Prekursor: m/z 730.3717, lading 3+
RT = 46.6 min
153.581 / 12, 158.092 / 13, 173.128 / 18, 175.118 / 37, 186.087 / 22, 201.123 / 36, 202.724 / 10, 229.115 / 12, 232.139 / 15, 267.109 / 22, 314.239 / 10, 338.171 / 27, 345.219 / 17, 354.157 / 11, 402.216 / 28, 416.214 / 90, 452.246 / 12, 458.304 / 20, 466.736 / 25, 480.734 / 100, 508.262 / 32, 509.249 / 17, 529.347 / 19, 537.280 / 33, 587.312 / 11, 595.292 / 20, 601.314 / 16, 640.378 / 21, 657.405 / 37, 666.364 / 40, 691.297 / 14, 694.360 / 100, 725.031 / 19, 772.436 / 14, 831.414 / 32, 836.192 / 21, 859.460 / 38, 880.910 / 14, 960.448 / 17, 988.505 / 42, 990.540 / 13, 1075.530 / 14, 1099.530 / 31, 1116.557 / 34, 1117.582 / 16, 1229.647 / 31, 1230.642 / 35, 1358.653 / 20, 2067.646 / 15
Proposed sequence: RHVDSVHELQESDQALLGR
Conf.: 99%
Molecular formula: C91H149N31O32
Theoretical neutral mass: 2188.0985 Da
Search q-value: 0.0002
Precursor neutral mass: 2188.093 Da
What each peak is: y1-NH3 158.092, y1 175.118, y2 232.139, internal HE 267.109, y3 345.219, b7^2 416.214, y4 458.304, b8^2 480.734, b4 508.262, y5 529.347, b9^2 537.280, b5 595.292, b10^2 601.314, y6-NH3 640.378, y6 657.405, a6 666.364, b6 694.360, y7 772.436, b7 831.414, y8 859.460, b8 960.448, y9 988.505, y10-NH3 1099.530, y10 1116.557, y11 1229.647, y11 M+1 1230.642

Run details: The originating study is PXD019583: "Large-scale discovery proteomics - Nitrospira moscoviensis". Source organism: Nitrospira moscoviensis. The proteins underwent trypsin digestion. Measured on Q Exactive.